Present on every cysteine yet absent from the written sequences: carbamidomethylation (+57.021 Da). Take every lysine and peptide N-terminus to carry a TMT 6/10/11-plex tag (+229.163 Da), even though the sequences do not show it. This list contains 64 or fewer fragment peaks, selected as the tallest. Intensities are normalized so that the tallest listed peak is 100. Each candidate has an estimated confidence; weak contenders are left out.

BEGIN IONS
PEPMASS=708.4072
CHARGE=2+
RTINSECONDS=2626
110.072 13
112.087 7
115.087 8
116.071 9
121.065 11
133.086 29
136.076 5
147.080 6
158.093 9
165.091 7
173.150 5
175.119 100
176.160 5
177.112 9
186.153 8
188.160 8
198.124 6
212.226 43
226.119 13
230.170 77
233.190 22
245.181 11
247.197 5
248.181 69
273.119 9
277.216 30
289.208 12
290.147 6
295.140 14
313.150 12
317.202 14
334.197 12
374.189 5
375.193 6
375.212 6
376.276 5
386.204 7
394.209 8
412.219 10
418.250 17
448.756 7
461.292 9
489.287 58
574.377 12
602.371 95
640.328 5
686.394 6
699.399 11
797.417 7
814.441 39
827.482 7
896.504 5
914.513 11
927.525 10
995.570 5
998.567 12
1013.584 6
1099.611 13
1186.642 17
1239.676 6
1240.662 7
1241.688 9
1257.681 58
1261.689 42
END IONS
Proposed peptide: STALPQSVIDR (0.99)
Elemental formula: C58[13C]4H107N16[15N]O20
Error: +1.1 ppm
Protein: Heat shock protein DnaJ-like (Synpcc7942_2306, Q31KT3)
Organism: Synechococcus elongatus
Precursor neutral mass: 1414.800 Da
Residues the ladder does not order: P5-Q6
Marked peaks: imm R-NH3 = 112.087; y1-NH3 = 158.093; y1 = 175.119; int PQ-CO = 198.124; int PQ = 226.119; intact tag = 230.170; y2-NH3 = 273.119; a1 = 289.208; y2 = 290.147; int PQS-H2O = 295.140; int PQS = 313.150; b1 = 317.202; y3-NH3 = 386.204; int PQSV = 412.219; b2 = 418.250; a3 = 461.292; b3 = 489.287; a4 = 574.377; b4 = 602.371; int PQSVID = 640.328; p-H2O++ = 699.399; y7-NH3 = 797.417; y7 = 814.441; b6 = 827.482; b7-H2O = 896.504; b7 = 914.513; y8 = 927.525; b8-H2O = 995.570; y9 = 998.567; b8 = 1013.584; y10 = 1099.611; b10 = 1241.688

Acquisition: Sample organism: Synechococcus elongatus PCC 7942 = FACHB-805. Recorded for this sample: strain: PCC 7942; method: TMT labelling, nanoLC-MS/MS Q Exactive HF-X, HCD DDA; mixed conditions: uninduced, 2 h induced, 4 h induced degron system (3 replicates each). Protein digestion was performed with trypsin.